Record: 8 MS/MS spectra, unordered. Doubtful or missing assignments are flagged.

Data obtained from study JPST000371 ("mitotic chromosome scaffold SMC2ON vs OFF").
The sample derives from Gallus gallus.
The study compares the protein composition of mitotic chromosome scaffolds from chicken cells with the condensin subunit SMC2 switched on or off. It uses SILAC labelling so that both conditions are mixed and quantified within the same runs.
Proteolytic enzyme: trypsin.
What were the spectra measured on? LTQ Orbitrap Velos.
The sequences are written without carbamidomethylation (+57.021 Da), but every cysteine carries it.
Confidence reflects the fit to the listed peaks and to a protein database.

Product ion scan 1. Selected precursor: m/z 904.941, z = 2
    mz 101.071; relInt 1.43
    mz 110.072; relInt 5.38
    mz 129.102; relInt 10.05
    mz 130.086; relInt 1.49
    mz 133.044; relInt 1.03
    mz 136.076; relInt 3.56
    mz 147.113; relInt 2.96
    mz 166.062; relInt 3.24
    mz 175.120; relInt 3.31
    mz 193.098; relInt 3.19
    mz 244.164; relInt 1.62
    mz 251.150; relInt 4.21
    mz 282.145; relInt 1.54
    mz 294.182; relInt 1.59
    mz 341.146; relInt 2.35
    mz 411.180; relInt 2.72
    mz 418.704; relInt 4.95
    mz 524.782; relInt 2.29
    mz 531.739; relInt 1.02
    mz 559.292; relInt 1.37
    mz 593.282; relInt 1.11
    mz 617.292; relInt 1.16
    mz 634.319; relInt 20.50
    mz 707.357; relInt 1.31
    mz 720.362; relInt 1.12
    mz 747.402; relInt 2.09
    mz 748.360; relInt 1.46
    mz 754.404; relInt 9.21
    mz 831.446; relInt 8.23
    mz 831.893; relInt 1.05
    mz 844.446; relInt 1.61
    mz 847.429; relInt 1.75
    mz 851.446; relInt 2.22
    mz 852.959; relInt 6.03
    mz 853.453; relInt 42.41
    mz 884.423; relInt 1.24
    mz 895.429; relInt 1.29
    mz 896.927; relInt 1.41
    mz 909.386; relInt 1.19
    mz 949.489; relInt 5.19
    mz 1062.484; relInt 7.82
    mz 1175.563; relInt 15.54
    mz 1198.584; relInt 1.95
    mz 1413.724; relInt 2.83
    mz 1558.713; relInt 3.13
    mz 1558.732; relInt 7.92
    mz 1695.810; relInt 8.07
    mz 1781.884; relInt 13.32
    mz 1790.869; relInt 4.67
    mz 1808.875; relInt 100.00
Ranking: {"IHCSLHNAEIPENFK": "99%"}
Fragment annotation: 1808.875 -> prec, 634.319 -> y5, 1175.563 -> b10, 129.102 -> y1-H2O, 1695.810 -> y14, 1558.732 -> y13, 1062.484 -> b9, 110.072 -> immonium H, 251.150 -> b2, 147.113 -> y1, 411.180 -> b3, 341.146 -> int(PEN), 747.402 -> y6, 1198.584 -> y10, 294.182 -> y2, 130.086 -> y1-NH3, 748.360 -> b6, 617.292 -> y5-NH3, 720.362 -> a6, 593.282 -> b5-H2O, 831.893 -> b14^2, 133.044 -> immonium C(cam), 531.739 -> b9^2

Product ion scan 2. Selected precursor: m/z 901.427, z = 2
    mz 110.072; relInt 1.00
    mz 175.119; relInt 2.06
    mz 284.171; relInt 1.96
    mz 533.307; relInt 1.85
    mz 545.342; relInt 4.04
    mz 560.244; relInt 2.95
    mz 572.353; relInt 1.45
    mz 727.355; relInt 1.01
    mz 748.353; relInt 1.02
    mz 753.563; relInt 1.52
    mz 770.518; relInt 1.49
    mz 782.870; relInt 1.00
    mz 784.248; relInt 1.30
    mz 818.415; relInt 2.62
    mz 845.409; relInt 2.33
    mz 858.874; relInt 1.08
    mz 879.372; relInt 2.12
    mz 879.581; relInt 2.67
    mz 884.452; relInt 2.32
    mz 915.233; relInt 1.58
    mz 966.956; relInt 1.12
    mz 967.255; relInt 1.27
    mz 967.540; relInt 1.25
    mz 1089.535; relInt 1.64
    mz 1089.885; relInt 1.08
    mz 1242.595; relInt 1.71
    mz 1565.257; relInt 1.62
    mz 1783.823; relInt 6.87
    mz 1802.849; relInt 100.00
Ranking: {"[Gln->pyro-Glu]-QPVHDHEKEADTKER": "60%"}
Fragment annotation: 560.244 -> b5, 175.119 -> y1, 533.307 -> y4, 1242.595 -> y10, 110.072 -> immonium H

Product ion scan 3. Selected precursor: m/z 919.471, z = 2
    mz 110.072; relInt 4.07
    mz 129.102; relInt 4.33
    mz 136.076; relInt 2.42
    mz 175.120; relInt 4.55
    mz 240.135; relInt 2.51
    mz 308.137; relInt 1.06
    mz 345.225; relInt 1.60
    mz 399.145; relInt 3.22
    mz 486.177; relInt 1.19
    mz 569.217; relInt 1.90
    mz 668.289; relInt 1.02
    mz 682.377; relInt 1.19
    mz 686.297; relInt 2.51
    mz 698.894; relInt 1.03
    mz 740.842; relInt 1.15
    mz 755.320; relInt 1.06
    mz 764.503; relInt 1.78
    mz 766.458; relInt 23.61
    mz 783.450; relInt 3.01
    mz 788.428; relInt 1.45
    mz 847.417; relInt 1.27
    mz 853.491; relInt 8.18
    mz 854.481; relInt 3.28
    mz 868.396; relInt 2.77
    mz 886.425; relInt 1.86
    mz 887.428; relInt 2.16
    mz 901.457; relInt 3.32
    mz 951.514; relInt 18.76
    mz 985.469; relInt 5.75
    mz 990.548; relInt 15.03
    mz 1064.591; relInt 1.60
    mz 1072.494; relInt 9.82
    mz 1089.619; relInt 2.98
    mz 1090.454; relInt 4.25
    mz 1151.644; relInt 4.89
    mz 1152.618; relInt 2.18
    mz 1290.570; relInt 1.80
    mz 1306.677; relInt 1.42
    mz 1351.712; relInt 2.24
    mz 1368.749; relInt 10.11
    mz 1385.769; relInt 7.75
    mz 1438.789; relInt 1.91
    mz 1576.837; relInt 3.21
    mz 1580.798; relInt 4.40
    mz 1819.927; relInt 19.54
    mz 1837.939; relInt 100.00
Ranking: {"ASVSSTSEVHSPPNIGLR": "90%"}
Fragment annotation: 1837.939 -> prec, 766.458 -> y7, 990.548 -> y9, 1072.494 -> b11, 853.491 -> y8, 985.469 -> b10, 175.120 -> y1, 1580.798 -> y15, 110.072 -> immonium H, 1089.619 -> y10, 240.135 -> b3-H2O, 345.225 -> y3

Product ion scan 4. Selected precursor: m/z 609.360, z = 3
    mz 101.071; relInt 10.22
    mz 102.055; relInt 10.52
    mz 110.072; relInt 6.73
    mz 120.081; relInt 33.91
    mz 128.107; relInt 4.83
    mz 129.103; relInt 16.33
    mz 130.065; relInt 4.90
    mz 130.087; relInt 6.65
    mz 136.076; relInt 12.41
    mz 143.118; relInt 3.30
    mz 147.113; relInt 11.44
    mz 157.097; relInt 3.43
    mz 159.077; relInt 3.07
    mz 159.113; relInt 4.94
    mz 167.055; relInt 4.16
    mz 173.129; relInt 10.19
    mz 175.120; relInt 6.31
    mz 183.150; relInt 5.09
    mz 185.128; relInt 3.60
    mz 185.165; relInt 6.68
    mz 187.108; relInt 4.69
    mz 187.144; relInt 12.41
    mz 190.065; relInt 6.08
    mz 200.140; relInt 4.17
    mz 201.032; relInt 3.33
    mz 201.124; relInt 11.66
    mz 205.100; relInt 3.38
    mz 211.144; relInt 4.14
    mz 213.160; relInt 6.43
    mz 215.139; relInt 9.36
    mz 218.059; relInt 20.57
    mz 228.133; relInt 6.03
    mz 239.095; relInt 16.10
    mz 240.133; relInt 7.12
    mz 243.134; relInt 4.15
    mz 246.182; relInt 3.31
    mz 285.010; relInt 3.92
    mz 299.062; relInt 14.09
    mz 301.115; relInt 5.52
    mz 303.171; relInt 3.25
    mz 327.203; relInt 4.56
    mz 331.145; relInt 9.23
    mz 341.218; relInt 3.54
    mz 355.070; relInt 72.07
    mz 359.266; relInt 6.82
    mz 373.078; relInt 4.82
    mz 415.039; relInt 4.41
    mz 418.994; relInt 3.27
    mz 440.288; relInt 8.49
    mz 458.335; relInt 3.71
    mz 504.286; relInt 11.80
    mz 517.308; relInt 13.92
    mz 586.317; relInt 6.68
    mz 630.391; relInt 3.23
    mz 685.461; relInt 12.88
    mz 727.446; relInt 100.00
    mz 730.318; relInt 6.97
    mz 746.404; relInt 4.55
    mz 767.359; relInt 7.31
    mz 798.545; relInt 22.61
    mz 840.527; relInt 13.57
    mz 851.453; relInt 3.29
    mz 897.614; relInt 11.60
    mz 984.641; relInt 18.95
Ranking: {"LSLSNAISTVLPITQLR": "90%"}
Fragment annotation: 727.446 -> y6, 517.308 -> y4, 840.527 -> y7, 201.124 -> b2, 101.071 -> immonium Q, 173.129 -> a2, 586.317 -> b6, 175.120 -> y1, 630.391 -> y5

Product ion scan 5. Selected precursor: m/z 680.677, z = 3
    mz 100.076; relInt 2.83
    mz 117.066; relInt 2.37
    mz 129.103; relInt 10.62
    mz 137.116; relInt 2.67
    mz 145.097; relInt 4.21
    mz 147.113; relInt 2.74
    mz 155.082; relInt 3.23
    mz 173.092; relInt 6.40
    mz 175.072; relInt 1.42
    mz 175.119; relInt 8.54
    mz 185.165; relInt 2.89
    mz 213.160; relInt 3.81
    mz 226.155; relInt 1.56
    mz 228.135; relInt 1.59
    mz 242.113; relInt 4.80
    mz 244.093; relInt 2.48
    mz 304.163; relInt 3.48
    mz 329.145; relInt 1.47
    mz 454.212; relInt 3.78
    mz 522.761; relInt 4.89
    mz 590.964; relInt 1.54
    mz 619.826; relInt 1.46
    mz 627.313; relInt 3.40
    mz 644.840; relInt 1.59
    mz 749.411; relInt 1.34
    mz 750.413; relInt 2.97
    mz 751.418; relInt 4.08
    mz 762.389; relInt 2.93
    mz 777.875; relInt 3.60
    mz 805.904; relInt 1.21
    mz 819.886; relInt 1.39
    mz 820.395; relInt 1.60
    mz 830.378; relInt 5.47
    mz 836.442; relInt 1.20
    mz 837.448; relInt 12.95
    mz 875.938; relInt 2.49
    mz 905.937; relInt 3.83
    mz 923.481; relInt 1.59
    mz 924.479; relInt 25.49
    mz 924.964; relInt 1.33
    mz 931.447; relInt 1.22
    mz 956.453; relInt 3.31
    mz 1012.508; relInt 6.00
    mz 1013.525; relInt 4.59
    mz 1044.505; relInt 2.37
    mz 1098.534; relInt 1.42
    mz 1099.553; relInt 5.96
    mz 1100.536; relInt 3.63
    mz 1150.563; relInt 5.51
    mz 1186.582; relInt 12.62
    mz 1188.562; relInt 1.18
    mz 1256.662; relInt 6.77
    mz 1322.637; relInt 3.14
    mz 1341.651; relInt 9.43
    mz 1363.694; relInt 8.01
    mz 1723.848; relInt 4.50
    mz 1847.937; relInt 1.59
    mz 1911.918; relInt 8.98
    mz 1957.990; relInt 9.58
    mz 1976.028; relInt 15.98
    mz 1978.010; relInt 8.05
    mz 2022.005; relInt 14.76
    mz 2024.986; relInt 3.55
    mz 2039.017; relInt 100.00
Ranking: {"KPLM[Oxidation]TAEVPERTHTEER": "90%"}
Fragment annotation: 1911.918 -> y16, 175.119 -> y1, 777.875 -> y13^2, 304.163 -> y2, 627.313 -> y10^2, 956.453 -> y16^2, 226.155 -> b2

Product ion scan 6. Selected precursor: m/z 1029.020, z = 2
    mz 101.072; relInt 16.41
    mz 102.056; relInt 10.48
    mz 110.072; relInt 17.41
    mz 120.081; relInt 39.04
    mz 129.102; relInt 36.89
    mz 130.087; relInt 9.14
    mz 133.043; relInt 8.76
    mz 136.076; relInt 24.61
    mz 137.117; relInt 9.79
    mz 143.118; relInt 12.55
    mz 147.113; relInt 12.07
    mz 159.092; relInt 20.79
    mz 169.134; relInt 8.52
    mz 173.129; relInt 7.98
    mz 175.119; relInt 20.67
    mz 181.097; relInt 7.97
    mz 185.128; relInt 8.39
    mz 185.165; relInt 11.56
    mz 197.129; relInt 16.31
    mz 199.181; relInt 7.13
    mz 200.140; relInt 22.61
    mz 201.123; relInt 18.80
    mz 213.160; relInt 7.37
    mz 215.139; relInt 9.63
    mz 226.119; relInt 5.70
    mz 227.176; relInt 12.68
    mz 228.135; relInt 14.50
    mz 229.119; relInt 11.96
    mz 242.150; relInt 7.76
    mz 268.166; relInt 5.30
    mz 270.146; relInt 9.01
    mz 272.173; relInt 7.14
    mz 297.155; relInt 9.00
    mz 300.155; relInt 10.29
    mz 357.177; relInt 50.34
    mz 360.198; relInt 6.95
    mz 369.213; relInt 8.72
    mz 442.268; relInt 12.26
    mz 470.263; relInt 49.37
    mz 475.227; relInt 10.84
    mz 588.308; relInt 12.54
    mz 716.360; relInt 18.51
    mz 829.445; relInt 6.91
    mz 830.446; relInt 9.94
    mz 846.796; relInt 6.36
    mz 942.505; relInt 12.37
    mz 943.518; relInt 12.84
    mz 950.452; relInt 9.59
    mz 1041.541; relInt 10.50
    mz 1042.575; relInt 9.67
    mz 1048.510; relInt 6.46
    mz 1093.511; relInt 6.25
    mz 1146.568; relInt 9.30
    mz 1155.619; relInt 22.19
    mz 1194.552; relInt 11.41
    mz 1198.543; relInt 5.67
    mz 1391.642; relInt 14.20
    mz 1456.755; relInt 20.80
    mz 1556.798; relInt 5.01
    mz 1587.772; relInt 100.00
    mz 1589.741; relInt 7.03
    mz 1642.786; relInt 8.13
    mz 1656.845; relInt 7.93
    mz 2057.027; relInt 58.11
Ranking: {"DLAGIPVVEDLSTTGSPEEK": "90%"}
Fragment annotation: 1587.772 -> y15, 2057.027 -> prec, 357.177 -> b4, 470.263 -> b5, 129.102 -> y1-H2O, 201.123 -> a2, 1391.642 -> y13, 442.268 -> a5, 147.113 -> y1, 229.119 -> b2, 102.056 -> immonium E, 300.155 -> b3, 130.087 -> y1-NH3, 242.150 -> int(LAG), 1048.510 -> y10, 268.166 -> int(GIP)

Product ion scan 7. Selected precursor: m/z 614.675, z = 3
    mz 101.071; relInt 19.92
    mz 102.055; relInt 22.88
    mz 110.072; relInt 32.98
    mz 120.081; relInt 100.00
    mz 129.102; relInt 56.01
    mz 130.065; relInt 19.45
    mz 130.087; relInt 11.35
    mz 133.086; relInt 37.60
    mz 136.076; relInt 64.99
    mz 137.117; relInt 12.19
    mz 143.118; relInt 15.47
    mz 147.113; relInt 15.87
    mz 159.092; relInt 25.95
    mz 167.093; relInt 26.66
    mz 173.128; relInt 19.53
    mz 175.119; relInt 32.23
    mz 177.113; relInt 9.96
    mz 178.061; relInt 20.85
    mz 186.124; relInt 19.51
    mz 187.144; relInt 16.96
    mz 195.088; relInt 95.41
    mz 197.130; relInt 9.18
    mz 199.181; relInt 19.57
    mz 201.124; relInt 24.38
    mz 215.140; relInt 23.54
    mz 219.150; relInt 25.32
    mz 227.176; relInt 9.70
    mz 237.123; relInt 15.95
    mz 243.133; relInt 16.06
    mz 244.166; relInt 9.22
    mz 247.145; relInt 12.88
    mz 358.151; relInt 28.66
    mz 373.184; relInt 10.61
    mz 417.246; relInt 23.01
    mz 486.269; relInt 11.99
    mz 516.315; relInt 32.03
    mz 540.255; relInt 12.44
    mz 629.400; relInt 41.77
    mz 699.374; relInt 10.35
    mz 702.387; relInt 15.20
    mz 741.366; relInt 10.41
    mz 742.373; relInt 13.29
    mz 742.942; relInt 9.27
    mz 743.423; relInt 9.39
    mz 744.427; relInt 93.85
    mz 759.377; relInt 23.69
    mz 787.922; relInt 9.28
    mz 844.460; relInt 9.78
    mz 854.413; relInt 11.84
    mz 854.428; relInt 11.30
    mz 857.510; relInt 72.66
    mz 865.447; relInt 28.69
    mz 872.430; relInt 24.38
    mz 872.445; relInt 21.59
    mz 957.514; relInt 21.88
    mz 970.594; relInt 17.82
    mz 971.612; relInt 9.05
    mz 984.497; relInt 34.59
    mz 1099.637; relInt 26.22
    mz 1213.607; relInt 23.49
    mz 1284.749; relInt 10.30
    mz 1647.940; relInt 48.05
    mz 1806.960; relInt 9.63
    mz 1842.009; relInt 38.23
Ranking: {"GHYTVGKEIIDLVLER": "99%"}
Fragment annotation: 195.088 -> b2, 744.427 -> y6, 857.510 -> y7, 136.076 -> immonium Y, 1647.940 -> y14, 629.400 -> y5, 1842.009 -> prec, 110.072 -> immonium H, 175.119 -> y1, 516.315 -> y4, 358.151 -> b3, 167.093 -> a2, 1099.637 -> y9, 201.124 -> int(TV), 872.430 -> b8, 215.140 -> int(EI-CO), 417.246 -> y3, 102.055 -> immonium E, 199.181 -> int(II-CO), 173.128 -> int(TV-CO), 186.124 -> int(GK), 970.594 -> y8, 243.133 -> int(EI), 540.255 -> b5-H2O, 854.413 -> b8-H2O, 1284.749 -> y11, 227.176 -> int(II), 742.942 -> y13^2

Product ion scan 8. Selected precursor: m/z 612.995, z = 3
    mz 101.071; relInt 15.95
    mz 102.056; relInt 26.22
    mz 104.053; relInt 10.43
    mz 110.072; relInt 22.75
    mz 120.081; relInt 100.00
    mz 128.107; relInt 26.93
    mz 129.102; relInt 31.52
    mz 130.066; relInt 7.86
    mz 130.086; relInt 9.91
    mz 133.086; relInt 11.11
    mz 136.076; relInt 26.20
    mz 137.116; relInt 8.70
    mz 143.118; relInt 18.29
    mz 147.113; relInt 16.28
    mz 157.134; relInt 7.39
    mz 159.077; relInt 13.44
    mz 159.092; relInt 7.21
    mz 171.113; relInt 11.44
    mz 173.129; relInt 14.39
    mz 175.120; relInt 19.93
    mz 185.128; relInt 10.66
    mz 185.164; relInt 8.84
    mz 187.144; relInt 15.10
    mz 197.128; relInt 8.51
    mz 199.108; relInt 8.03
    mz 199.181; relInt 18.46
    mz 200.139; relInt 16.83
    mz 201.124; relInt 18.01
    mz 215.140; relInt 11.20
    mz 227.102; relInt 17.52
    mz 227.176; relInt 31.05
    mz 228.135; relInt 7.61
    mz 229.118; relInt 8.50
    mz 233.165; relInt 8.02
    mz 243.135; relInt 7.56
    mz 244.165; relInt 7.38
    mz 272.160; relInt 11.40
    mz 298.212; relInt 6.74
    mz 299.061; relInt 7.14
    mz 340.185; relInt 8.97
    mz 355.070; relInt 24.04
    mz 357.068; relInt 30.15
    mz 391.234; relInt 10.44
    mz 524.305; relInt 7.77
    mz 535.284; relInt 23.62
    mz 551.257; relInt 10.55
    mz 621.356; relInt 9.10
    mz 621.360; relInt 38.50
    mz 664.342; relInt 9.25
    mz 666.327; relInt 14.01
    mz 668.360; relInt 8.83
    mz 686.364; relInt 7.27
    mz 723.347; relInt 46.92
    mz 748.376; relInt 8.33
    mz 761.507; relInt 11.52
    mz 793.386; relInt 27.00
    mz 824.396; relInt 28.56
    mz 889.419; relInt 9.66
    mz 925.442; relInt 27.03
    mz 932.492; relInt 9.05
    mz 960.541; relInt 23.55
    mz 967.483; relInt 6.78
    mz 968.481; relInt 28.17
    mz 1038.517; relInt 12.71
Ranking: {"TGIVDISILTTGMSTTAR": "99%"}
Fragment annotation: 723.347 -> y7, 824.396 -> y8, 925.442 -> y9, 535.284 -> y5, 175.120 -> y1, 666.327 -> y6, 159.077 -> b2, 1038.517 -> y10, 272.160 -> b3, 104.053 -> immonium M, 668.360 -> b7-H2O, 244.165 -> a3, 686.364 -> b7